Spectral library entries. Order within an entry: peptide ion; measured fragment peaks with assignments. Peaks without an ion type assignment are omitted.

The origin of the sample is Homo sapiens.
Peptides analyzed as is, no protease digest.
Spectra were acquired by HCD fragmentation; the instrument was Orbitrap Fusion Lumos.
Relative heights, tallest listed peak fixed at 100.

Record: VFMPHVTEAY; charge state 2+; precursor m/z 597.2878
182.081 [100.0] (y1)
136.076 [91.2] (immonium Y)
219.149 [85.0] (a2)
120.081 [78.8] (immonium F)
247.144 [47.2] (b2)
947.429 [32.4] (y8)
816.387 [28.2] (y7)
635.314 [24.2] (internal-PHVTEA)
941.457 [23.0] (b8)
253.118 [19.5] (y2)
1012.493 [18.4] (b9)
110.071 [18.4] (immonium H)
612.294 [18.0] (b5)
564.278 [16.3] (internal-PHVTE)
1094.498 [12.4] (y9)
719.333 [12.3] (y6)
465.228 [11.2] (internal-MPHV)
334.186 [10.7] (internal-PHV)
711.365 [8.9] (b6)
435.236 [8.6] (internal-PHVT)
984.497 [8.0] (a9)
513.231 [7.1] (internal-FMPH)
467.224 [7.0] (internal-HVTE)
Reliability: 0.99

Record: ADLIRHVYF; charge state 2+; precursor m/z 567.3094
706.400 [100.0] (b6)
805.469 [75.9] (b7)
136.076 [54.4] (immonium Y)
403.238 [48.9] (b7(2+))
329.150 [39.6] (y2)
353.703 [37.9] (b6(2+))
777.474 [28.6] (a7)
721.379 [20.3] (y5)
834.463 [19.1] (y6)
484.770 [19.0] (b8(2+))
569.341 [16.9] (b5)
947.546 [11.9] (y7)
120.081 [11.3] (immonium F)
166.086 [10.8] (y1)
235.144 [9.3] (internal-VY-CO)
968.530 [8.6] (b8)
474.277 [8.5] (y7(2+))
300.155 [7.6] (b3)
678.405 [6.6] (a6)
263.139 [5.4] (internal-VY)
187.071 [5.4] (b2)
520.336 [5.0] (internal-LIRH)
1062.575 [4.8] (y8)
110.071 [4.5] (immonium H)
531.790 [3.8] (y8(2+))
237.135 [3.5] (internal-HV)
159.077 [3.2] (a2)
689.376 [2.8] (b6-NH3)
940.536 [2.5] (a8)
788.438 [2.3] (b7-NH3)
283.144 [2.2] (y4(2+))
565.276 [2.2] (y4)
558.303 [2.0] (prec-H2O(2+))
704.352 [1.7] (y5-NH3)
417.734 [1.7] (y6(2+))
688.388 [1.6] (b6-H2O)
383.276 [1.6] (internal-LIR)
Reliability: 0.99